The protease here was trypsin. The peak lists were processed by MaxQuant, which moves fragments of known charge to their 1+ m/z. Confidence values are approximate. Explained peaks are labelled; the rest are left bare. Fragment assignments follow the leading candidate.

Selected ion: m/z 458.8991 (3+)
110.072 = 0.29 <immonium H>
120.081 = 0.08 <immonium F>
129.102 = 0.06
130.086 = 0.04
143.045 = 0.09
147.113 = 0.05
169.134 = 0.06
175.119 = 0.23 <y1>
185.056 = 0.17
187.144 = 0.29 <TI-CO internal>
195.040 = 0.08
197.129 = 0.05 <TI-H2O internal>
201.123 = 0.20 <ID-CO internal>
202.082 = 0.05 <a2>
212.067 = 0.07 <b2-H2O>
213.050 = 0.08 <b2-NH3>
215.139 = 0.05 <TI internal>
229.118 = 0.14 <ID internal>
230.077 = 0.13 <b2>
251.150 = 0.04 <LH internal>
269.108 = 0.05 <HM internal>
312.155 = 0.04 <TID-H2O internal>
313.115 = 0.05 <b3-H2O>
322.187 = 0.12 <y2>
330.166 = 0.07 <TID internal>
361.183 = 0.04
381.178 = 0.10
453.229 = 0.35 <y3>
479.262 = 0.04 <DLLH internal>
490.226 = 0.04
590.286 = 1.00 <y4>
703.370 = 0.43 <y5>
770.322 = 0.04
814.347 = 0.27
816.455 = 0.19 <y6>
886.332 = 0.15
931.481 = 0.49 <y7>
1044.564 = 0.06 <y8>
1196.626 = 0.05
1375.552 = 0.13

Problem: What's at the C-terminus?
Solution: Arginine [R].

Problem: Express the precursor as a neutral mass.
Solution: Take the m/z, subtract 1.00728, multiply what remains by 3, and you get 1373.675 Da.

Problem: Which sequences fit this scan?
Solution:
1) DNTIDLLHMFR (prob. 99%)

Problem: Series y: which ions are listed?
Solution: y1, y2, y3, y4, y5, y6, y7 and y8.

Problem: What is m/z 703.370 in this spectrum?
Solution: The peak at m/z 703.370 is y5: the last 5 residues (LHMFR), charge 1+.

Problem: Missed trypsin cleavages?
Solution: No.